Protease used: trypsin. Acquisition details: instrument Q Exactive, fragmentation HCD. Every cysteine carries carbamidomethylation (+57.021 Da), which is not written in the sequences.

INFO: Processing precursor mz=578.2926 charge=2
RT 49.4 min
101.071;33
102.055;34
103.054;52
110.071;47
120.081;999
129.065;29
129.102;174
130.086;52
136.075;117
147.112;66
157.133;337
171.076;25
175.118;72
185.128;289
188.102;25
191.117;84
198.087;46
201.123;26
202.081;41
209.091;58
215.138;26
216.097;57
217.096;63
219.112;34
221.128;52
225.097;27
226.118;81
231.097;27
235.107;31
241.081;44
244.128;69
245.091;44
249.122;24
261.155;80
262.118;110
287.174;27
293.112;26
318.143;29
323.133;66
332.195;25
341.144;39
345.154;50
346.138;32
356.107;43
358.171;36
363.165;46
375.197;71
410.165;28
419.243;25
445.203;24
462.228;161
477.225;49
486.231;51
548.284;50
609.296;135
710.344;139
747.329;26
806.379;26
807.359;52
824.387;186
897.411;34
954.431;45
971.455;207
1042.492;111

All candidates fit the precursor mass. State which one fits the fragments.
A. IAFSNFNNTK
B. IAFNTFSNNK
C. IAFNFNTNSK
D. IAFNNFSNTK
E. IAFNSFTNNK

Choice B, IAFNTFSNNK. Compare the matched b and y ions: 7 for A, 12 for B, 8 for C, 8 for D and 10 for E.

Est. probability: 0.99
Annotation: 120.08 -> Imm-F; 157.13 -> a2+; 185.13 -> b2+; 971.46 -> y8+; 824.39 -> y7+; 129.10 -> y1-H2O+; 462.23 -> y4+; 710.34 -> y6+; 609.30 -> y5+; 1042.49 -> y9+; 262.12 -> internal FN; 191.12 -> internal AF-CO; 261.16 -> y2+; 375.20 -> y3+; 244.13 -> y2-NH3+; 147.11 -> y1+; 217.10 -> internal FS-H2O; 216.10 -> internal NT; 130.09 -> y1-NH3+; 221.13 -> internal TF-CO; 807.36 -> y7-NH3+; 486.23 -> y8++; 345.15 -> internal FNT-H2O; 477.23 -> y8-H2O++; 198.09 -> internal NT-H2O; 363.17 -> internal FNT; 954.43 -> y8-NH3+; 202.08 -> internal SN; 358.17 -> y3-NH3+; 219.11 -> internal AF; 235.11 -> internal FS; 806.38 -> y7-H2O+; 188.10 -> internal NT-CO; 332.20 -> b3+; 445.20 -> y4-NH3+; 249.12 -> internal TF